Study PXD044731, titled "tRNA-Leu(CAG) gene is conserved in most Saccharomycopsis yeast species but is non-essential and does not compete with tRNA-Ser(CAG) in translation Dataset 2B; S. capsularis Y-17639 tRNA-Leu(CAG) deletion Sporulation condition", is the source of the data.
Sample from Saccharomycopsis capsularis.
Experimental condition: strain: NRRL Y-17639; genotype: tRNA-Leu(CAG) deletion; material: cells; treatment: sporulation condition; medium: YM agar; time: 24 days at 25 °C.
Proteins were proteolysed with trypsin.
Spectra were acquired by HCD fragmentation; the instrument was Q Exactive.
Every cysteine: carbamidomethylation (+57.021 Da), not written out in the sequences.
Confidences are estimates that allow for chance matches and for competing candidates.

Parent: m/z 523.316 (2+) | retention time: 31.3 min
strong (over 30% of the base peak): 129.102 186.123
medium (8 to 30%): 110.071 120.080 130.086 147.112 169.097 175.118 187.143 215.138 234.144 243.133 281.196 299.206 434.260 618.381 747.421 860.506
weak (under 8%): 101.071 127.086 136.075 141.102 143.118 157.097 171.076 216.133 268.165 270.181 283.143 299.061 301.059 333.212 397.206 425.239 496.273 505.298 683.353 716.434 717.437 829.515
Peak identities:
y1-H2O	129.102
b2	186.123
y2	234.144
y7	747.421
y8	860.506
int IE-CO	215.138
y1	147.112
b2-NH3	169.097
y4	434.260
b3-H2O	281.196
y6	618.381
y1-NH3	130.086
b3	299.206
int IE	243.133
y5	505.298
y2-H2O	216.133
y3	333.212
Rank 1: GKIELATVSK
Estimated confidence: very strong, 99%
PTMs: none | Matched intensity: 70% | Backbone bonds with an ion: 8 of 9 | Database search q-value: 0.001 | Residues the ladder does not order: G1-K2